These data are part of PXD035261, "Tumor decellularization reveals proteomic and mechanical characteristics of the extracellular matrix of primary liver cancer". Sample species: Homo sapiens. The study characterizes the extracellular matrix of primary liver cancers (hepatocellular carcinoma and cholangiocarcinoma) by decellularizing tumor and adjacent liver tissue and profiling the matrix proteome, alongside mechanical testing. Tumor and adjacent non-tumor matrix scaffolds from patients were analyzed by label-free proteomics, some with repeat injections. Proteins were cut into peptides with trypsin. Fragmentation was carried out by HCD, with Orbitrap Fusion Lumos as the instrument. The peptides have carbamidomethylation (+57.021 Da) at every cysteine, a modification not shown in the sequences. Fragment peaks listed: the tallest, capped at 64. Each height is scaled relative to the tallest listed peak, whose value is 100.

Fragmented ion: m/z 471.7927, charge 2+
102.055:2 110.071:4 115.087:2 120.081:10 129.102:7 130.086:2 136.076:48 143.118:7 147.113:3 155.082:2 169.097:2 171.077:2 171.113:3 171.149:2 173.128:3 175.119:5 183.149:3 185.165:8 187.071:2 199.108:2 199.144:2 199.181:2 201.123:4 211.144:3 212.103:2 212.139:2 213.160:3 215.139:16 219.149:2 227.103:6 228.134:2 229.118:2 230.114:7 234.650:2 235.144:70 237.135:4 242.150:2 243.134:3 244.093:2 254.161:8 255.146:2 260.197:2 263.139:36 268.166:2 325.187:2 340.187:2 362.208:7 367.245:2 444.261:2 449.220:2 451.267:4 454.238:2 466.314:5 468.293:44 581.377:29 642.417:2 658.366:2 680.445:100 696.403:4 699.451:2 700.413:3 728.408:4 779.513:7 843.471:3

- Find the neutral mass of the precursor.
  The expression (m/z − 1.00728) × 2 evaluates to 941.571 Da.

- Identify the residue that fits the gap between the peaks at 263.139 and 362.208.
  The two peaks differ by 99.069; this matches valine (V), residue mass 99.068.

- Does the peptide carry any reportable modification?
  Negative.

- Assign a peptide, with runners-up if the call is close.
  * YVVLPRPV (98%)

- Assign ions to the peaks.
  [(680.445, "y6"), (235.144, "a2"), (136.076, "imm Y"), (468.293, "y4"), (263.139, "b2"), (581.377, "y5"), (215.139, "y2"), (185.165, "int(VL-CO)"), (254.161, "int(PR)"), (362.208, "b3"), (779.513, "y7"), (466.314, "int(VLPR)"), (451.267, "y4-NH3"), (183.149, "int(LP-CO)"), (211.144, "int(LP)"), (213.160, "int(VL)"), (234.650, "y4++"), (199.144, "int(VV)"), (367.245, "int(LPR)"), (171.149, "int(VV-CO)")]

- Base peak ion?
  The ion y6 gives the peak at m/z 680.445; it corresponds to the last 6 residues (VLPRPV), charge 1+.

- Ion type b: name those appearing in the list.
  b2 and b3.

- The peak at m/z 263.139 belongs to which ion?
  m/z 263.139 is assigned as b2, that is, the first 2 residues (YV), charge 1+.